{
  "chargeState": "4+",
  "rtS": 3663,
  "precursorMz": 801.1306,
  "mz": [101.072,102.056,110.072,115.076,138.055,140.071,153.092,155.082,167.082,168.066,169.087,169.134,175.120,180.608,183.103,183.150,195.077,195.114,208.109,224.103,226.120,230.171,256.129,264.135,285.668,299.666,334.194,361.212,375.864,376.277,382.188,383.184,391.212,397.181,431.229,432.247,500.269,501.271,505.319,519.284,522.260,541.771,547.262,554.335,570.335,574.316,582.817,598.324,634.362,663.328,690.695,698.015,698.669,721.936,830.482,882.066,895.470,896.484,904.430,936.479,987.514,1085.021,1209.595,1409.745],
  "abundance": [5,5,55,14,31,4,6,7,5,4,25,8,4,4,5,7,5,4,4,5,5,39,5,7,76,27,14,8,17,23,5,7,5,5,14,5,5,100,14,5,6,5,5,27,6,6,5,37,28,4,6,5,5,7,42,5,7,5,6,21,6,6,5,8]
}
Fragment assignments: 101.072 imm Q, 102.056 imm E, 110.072 imm H, 230.171 whole tag, 256.129 internal-PSA, 361.212 b1, 376.277 y1, 382.188 internal-PFH, 432.247 b2, 501.271 b3-H3PO4, 505.319 y2, 582.817 y8-H3PO4++, 598.324 b4-H3PO4, 634.362 y3, 830.482 y5, 936.479 b8-H3PO4
Peptide call: (tmt)-MAS(ph)PPPSGPPSAAHTPFHQS(ph)PVEEK(tmt)
Confidence in the match: 0.70
Close rivals: (tmt)-MAS(ph)PPPSGPPSAAHT(ph)PFHQSPVEEK(tmt) [0.10]
The peaks do not settle the modification site.
Organism: Mus musculus

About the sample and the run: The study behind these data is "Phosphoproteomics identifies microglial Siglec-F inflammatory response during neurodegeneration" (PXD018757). The analysed material came from Mus musculus. Protease used: trypsin. Method used for fragmentation: HCD.